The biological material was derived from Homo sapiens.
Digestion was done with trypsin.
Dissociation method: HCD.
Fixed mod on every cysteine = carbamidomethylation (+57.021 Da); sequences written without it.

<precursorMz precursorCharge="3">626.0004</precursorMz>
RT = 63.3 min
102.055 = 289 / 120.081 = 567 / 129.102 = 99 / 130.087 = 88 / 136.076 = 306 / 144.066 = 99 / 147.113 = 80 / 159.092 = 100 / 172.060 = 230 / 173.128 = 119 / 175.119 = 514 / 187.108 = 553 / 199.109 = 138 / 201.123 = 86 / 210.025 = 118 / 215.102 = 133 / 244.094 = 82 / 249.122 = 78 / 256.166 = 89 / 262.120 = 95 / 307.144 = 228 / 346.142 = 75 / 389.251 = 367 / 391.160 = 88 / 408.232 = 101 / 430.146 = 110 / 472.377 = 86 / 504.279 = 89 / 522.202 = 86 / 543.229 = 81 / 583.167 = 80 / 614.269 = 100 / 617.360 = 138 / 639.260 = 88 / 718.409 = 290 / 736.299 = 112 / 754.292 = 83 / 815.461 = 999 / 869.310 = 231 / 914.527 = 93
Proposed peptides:
#1 DVMFNEIIVPTLDTIR (confidence 99%)
Modifications: none
Error: -1.0 ppm
Bonds covered: 10 of 15
Protein: Dynein axonemal heavy chain 7 (DNAH7, Q8WXX0)
Neutral mass: 1874.979 Da
Assigned peaks:
102.055 = 289 (imm(E)) / 120.081 = 567 (imm(F)) / 129.102 = 99 (?) / 130.087 = 88 (?) / 136.076 = 306 (?) / 144.066 = 99 (?) / 147.113 = 80 (?) / 159.092 = 100 (?) / 172.060 = 230 (?) / 173.128 = 119 (?) / 175.119 = 514 (y1) / 187.108 = 553 (a2) / 199.109 = 138 (internal PT) / 201.123 = 86 (?) / 210.025 = 118 (?) / 215.102 = 133 (b2) / 244.094 = 82 (internal NE) / 249.122 = 78 (?) / 256.166 = 89 (?) / 262.120 = 95 (internal FN) / 307.144 = 228 (?) / 346.142 = 75 (b3) / 389.251 = 367 (y3) / 391.160 = 88 (internal FNE) / 408.232 = 101 (y7^2+) / 430.146 = 110 (?) / 472.377 = 86 (?) / 504.279 = 89 (y4) / 522.202 = 86 (internal MFNE) / 543.229 = 81 (?) / 583.167 = 80 (?) / 614.269 = 100 (?) / 617.360 = 138 (y5) / 639.260 = 88 (?) / 718.409 = 290 (y6) / 736.299 = 112 (b6) / 754.292 = 83 (?) / 815.461 = 999 (y7) / 869.310 = 231 (?) / 914.527 = 93 (y8)